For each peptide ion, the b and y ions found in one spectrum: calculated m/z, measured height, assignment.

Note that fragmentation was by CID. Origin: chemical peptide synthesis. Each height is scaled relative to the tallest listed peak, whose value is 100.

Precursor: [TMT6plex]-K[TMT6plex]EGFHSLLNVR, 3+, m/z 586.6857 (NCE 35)
175.12;12% <y(1)>
274.19;3% <y(2)>
294.22;9% <b(1)(2+)>
351.22;2% <y(6)(2+)>
358.74;62% <b(2)(2+)>
387.25;22% <b(3)(2+)>
388.23;8% <y(3)>
419.75;30% <y(7)(2+)>
460.78;52% <b(4)(2+)>
493.28;3% <y(8)(2+)>
501.31;21% <y(4)>
521.79;21% <y(9)(2+)>
529.31;100% <b(5)(2+)>
572.83;75% <b(6)(2+)>
614.40;24% <y(5)>
629.37;40% <b(7)(2+)>
685.91;34% <b(8)(2+)>
701.43;73% <y(6)>
716.47;16% <b(2)>
742.93;44% <b(9)(2+)>
773.49;4% <b(3)>
792.47;76% <b(10)(2+)>
838.49;30% <y(7)>
920.56;12% <b(4)>
985.56;4% <y(8)>
1042.58;25% <y(9)>
1171.62;5% <y(10)>

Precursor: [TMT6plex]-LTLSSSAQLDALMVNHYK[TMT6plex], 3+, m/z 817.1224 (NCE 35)
338.70;6% <y(3)(2+)>
343.25;16% <b(1)>
376.28;55% <y(1)>
395.72;6% <y(4)(2+)>
444.30;10% <b(2)>
510.78;10% <y(6)(2+)>
539.34;100% <y(2)>
557.39;23% <b(3)>
567.32;6% <y(7)(2+)>
602.84;23% <y(8)(2+)>
644.42;23% <b(4)>
660.35;13% <y(9)(2+)>
676.40;45% <y(3)>
716.89;16% <y(10)(2+)>
731.45;13% <b(5)>
780.92;35% <y(11)(2+)>
790.44;100% <y(4)>
859.96;6% <y(13)(2+)>
889.52;58% <b(7)>
903.47;13% <y(14)(2+)>
946.99;16% <y(15)(2+)>
956.01;29% <b(16)(2+)>
1003.53;19% <y(16)(2+)>
1017.58;26% <b(8)>
1020.55;39% <y(6)>
1037.55;23% <b(17)(2+)>
1054.06;13% <y(17)(2+)>
1130.66;13% <b(9)>
1133.63;13% <y(7)>
1204.67;6% <y(8)>
1245.69;23% <b(10)>
1316.73;10% <b(11)>
1319.70;6% <y(9)>
1429.81;10% <b(12)>
1560.85;6% <b(13)>
1659.92;3% <b(14)>

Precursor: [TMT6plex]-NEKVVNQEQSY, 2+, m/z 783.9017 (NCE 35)
269.11;5% <y(2)>
344.21;3% <b(1)>
397.17;11% <y(3)>
400.25;8% <b(5)(2+)>
457.27;4% <b(6)(2+)>
473.26;5% <b(2)>
521.30;9% <b(7)(2+)>
526.21;9% <y(4)>
547.78;4% <y(9)(2+)>
585.82;28% <b(8)(2+)>
601.35;36% <b(3)>
612.30;5% <y(10)(2+)>
649.85;100% <b(9)(2+)>
654.27;18% <y(5)>
693.36;88% <b(10)(2+)>
700.42;39% <b(4)>
768.32;58% <y(6)>
799.49;96% <b(5)>
867.38;16% <y(7)>
913.53;30% <b(6)>
966.45;14% <y(8)>
1041.59;38% <b(7)>
1170.63;39% <b(8)>
1298.69;3% <b(9)>

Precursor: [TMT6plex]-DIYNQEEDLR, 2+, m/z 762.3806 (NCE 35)
288.20;65% <y(2)>
345.20;13% <b(1)>
403.23;3% <y(3)>
458.28;7% <b(2)>
532.27;6% <y(4)>
621.34;7% <b(3)>
661.32;3% <y(5)>
735.39;7% <b(4)>
789.37;2% <y(6)>
863.45;6% <b(5)>
903.42;4% <y(7)>
992.49;12% <b(6)>
1066.48;10% <y(8)>
1121.53;9% <b(7)>
1179.56;10% <y(9)>
1236.56;100% <b(8)>
1349.64;4% <b(9)>

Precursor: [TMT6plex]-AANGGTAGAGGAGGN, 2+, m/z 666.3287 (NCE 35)
247.10;5% <y(3)>
301.21;2% <b(1)>
318.14;2% <y(4)>
372.24;11% <b(2)>
375.16;12% <y(5)>
432.18;61% <y(6)>
486.29;10% <b(3)>
503.22;17% <y(7)>
543.31;71% <b(4)>
560.24;70% <y(8)>
600.33;100% <b(5)>
631.28;73% <y(9)>
701.38;36% <b(6)>
732.33;3% <y(10)>
772.42;87% <b(7)>
789.35;1% <y(11)>
829.44;18% <b(8)>
846.37;18% <y(12)>
900.47;83% <b(9)>
957.50;14% <b(10)>
960.41;9% <y(13)>
1014.52;16% <b(11)>
1031.45;4% <y(14)>
1085.55;39% <b(12)>
1142.58;1% <b(13)>
1199.60;2% <b(14)>

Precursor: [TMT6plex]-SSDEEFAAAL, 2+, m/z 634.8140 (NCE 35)
203.14;14% <y(2)>
492.28;29% <y(5)>
519.26;43% <b(3)>
621.32;29% <y(6)>
777.35;14% <b(5)>
924.41;29% <b(6)>
995.45;43% <b(7)>
1066.49;100% <b(8)>

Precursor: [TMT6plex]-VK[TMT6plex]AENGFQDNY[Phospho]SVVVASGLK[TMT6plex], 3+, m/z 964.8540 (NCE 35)
317.21;2% <y(4)(2+)>
329.24;4% <b(1)>
343.75;5% <b(2)(2+)>
376.28;35% <y(1)>
379.27;2% <b(3)(2+)>
402.26;4% <y(6)(2+)>
443.79;3% <b(4)(2+)>
489.36;13% <y(2)>
500.81;3% <b(5)(2+)>
501.33;6% <y(8)(2+)>
529.32;13% <b(6)(2+)>
546.38;21% <y(3)>
602.86;13% <b(7)(2+)>
633.41;37% <y(4)>
666.36;3% <y(10)(2+)>
666.89;13% <b(8)(2+)>
686.50;16% <b(2)>
704.45;60% <y(5)>
723.38;9% <y(11)(2+)>
724.40;54% <b(9)(2+)>
757.53;8% <b(3)>
780.90;12% <y(12)(2+)>
781.42;19% <b(10)(2+)>
803.52;55% <y(6)>
844.93;10% <y(13)(2+)>
886.58;33% <b(4)>
902.59;97% <y(7)>
918.46;19% <y(14)(2+)>
946.45;100% <b(12)(2+)>
946.97;90% <y(15)(2+)>
995.99;55% <b(13)(2+)>
1000.62;9% <b(5)>
1001.66;17% <y(8)>
1003.99;6% <y(16)(2+)>
1045.52;90% <b(14)(2+)>
1057.64;5% <b(6)>
1068.51;5% <y(17)(2+)>
1088.69;21% <y(9)>
1095.06;33% <b(15)(2+)>
1104.03;7% <y(18)(2+)>
1130.57;38% <b(16)(2+)>
1174.09;5% <b(17)(2+)>
1202.60;12% <b(18)(2+)>
1204.71;10% <b(7)>
1259.14;8% <b(19)(2+)>
1282.66;2% <y(19)(2+)>
1331.72;9% <y(10)>
1332.77;13% <b(8)>
1445.76;12% <y(11)>
1447.79;5% <b(9)>
1560.79;3% <y(12)>
1561.84;2% <b(10)>
1804.87;1% <b(11)>

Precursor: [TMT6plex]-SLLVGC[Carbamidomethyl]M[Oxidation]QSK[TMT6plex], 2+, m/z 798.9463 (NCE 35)
317.20;18% <b(1)>
376.28;16% <y(1)>
430.29;48% <b(2)>
463.31;15% <y(2)>
527.76;3% <y(7)(2+)>
543.37;98% <b(3)>
591.37;14% <y(3)>
640.85;1% <y(9)(2+)>
642.44;100% <b(4)>
699.46;24% <b(5)>
738.40;93% <y(4)>
859.49;15% <b(6)>
898.43;14% <y(5)>
955.45;80% <y(6)>
1006.53;5% <b(7)>
1054.52;42% <y(7)>
1134.58;7% <b(8)>
1167.61;20% <y(8)>
1221.62;9% <b(9)>
1280.69;8% <y(9)>

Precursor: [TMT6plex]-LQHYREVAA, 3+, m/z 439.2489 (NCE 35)
161.09;4% <y(2)>
304.69;17% <b(3)(2+)>
343.25;7% <b(1)>
386.22;85% <b(4)(2+)>
423.22;12% <y(7)(2+)>
464.27;3% <b(5)(2+)>
471.31;23% <b(2)>
528.79;32% <b(6)(2+)>
545.30;12% <y(5)>
578.33;80% <b(7)(2+)>
608.37;6% <b(3)>
613.85;100% <b(8)(2+)>
708.37;19% <y(6)>
845.43;1% <y(7)>

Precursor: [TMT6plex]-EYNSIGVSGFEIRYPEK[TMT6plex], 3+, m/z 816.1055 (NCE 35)
253.16;4% <y(2)(2+)>
301.69;8% <y(3)(2+)>
359.21;23% <b(1)>
376.28;75% <y(1)>
383.22;2% <y(4)(2+)>
461.27;6% <y(5)(2+)>
505.32;48% <y(2)>
517.81;100% <y(6)(2+)>
522.28;10% <b(2)>
582.33;25% <y(7)(2+)>
602.37;54% <y(3)>
636.32;15% <b(3)>
655.87;6% <y(8)(2+)>
684.38;17% <y(9)(2+)>
723.35;33% <b(4)>
727.90;25% <y(10)(2+)>
765.43;42% <y(4)>
777.43;25% <y(11)(2+)>
805.94;38% <y(12)(2+)>
836.44;17% <b(5)>
841.44;35% <b(13)(2+)>
862.48;33% <y(13)(2+)>
893.46;25% <b(6)>
906.00;15% <y(14)(2+)>
921.54;79% <y(5)>
922.97;25% <b(14)(2+)>
963.02;27% <y(15)(2+)>
971.50;79% <b(15)(2+)>
992.53;29% <b(7)>
1034.62;8% <y(6)>
1036.02;56% <b(16)(2+)>
1044.55;67% <y(16)(2+)>
1079.56;8% <b(8)>
1136.58;46% <b(9)>
1163.66;63% <y(7)>
1283.65;29% <b(10)>
1367.75;4% <y(9)>
1412.69;25% <b(11)>
1454.78;8% <y(10)>
1525.77;4% <b(12)>
1610.87;4% <y(12)>
1723.96;4% <y(13)>

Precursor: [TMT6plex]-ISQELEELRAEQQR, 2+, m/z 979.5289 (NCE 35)
343.25;19% <b(1)>
430.29;11% <b(2)>
431.24;27% <y(3)>
450.75;2% <y(7)(2+)>
515.28;5% <y(8)(2+)>
558.34;18% <b(3)>
560.28;7% <y(4)>
579.80;2% <y(9)(2+)>
631.32;35% <y(5)>
636.34;8% <y(10)(2+)>
664.37;11% <b(9)(2+)>
687.39;61% <b(4)>
699.89;5% <b(10)(2+)>
700.86;4% <y(11)(2+)>
764.41;23% <b(11)(2+)>
787.42;15% <y(6)>
800.47;33% <b(5)>
808.41;24% <y(13)(2+)>
828.44;12% <b(12)(2+)>
892.47;87% <b(13)(2+)>
900.50;79% <y(7)>
929.51;100% <b(6)>
1029.54;28% <y(8)>
1058.56;73% <b(7)>
1158.59;5% <y(9)>
1171.64;15% <b(8)>
1271.67;22% <y(10)>
1327.74;17% <b(9)>
1398.78;4% <b(10)>
1400.71;4% <y(11)>
1527.82;48% <b(11)>
1528.77;18% <y(12)>
1615.80;3% <y(13)>
1655.88;5% <b(12)>
1783.94;28% <b(13)>

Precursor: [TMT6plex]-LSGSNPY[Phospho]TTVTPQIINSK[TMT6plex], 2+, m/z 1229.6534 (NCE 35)
376.28;9% <y(1)>
430.29;7% <b(2)>
463.31;9% <y(2)>
487.31;6% <b(3)>
574.34;10% <b(4)>
577.35;14% <y(3)>
665.40;2% <y(10)(2+)>
688.38;72% <b(5)>
690.43;17% <y(4)>
715.92;7% <y(11)(2+)>
785.44;2% <b(6)>
803.52;13% <y(5)>
837.44;3% <y(12)(2+)>
931.58;6% <y(6)>
942.99;11% <y(14)(2+)>
986.50;4% <y(15)(2+)>
1015.01;7% <y(16)(2+)>
1028.47;100% <b(7)>
1058.53;5% <y(17)(2+)>
1129.51;70% <b(8)>
1329.63;27% <b(10)>
1430.68;16% <b(11)>
1655.79;6% <b(13)>
1673.87;9% <y(12)>
1768.87;6% <b(14)>
1770.92;69% <y(13)>
1881.96;7% <b(15)>
1884.97;3% <y(14)>
1972.00;2% <y(15)>
1996.00;3% <b(16)>

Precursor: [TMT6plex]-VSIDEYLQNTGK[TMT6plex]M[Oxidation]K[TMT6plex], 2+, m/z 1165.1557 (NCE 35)
644.38;100% <b(4)>
843.47;67% <y(10)(2+)>
936.49;33% <b(6)>
937.59;33% <y(4)>
1177.63;33% <b(8)>